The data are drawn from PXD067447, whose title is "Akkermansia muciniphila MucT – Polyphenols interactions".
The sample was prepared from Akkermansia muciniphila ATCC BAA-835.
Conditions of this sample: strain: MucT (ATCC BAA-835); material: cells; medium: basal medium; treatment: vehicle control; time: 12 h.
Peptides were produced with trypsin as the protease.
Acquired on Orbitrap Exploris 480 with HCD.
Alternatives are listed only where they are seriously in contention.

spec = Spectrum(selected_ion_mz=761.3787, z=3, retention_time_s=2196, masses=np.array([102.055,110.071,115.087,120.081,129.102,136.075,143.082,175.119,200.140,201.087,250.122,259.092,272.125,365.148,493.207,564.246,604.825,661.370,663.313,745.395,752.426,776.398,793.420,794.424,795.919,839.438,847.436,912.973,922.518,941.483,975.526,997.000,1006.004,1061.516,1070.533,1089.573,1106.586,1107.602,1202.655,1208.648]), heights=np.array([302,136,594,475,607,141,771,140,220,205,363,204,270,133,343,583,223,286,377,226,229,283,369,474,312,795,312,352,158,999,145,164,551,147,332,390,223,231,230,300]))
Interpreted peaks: 250.122 y2; 365.148 y3; 493.207 y5; 564.246 y6; 663.313 y7; 776.398 y8; 847.436 y9; 975.526 y10; 1089.573 y11; 1202.655 y12; 745.395 y14++; 795.919 y15++; 839.438 y16++; 912.973 y17++; 941.483 y18++; 1006.004 y19++; 1070.533 y20++; 143.082 b2; 272.125 b3; 129.102 y1-H2O; 997.000 y19-H2O++; 1061.516 y20-H2O++; 115.087 a2; 200.140 internal KA; 201.087 internal AE; 259.092 internal EE; 102.055 imm(E); 120.081 imm(F)
Peptide: AAEEGFSTC(pam)LINKALVAGADCK (0.75)
Precursor neutral mass: 2281.114 Da